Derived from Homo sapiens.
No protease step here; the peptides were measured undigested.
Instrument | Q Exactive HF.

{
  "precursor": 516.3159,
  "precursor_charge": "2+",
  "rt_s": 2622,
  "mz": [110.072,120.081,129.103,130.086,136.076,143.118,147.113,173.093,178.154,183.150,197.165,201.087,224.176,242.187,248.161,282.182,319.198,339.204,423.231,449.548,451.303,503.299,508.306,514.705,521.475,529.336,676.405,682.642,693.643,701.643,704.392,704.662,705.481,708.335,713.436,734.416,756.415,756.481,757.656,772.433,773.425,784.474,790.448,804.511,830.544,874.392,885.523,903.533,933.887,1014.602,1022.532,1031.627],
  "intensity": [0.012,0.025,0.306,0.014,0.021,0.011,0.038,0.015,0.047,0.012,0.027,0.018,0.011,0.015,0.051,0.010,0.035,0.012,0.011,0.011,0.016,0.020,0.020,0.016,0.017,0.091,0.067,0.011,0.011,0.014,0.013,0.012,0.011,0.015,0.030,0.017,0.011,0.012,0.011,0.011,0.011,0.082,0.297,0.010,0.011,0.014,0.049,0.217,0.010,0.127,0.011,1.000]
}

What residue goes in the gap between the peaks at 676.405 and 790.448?
That is a gap of 114.043, so it matches asparagine (N) (residue mass 114.043).

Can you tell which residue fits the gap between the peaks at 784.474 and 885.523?
Peak-to-peak difference 101.049; matches threonine (T), residue mass 101.048.

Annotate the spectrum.
147.11 (y1); 248.16 (y2); 319.20 (y3); 529.34 (y5); 676.41 (y6); 790.45 (y7); 903.53 (y8); 242.19 (b2); 503.30 (b4); 713.44 (b6); 784.47 (b7); 885.52 (b8); 129.10 (y1-H2O); 130.09 (y1-NH3); 772.43 (y7-H2O); 773.43 (y7-NH3); 224.18 (b2-H2O); 339.20 (b3-NH3); 756.48 (a7); 1031.63 (prec); 282.18 (int PIA); 120.08 (imm F)

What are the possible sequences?
1. KINFPIATK (prob. 0.99)

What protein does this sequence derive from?
Doublecortin domain-containing protein 1 (DCDC1, M0R2J8), residues 1643 to 1651.

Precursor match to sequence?
The theoretical value, m/z 516.3160, yields a relative error of -0.3 ppm.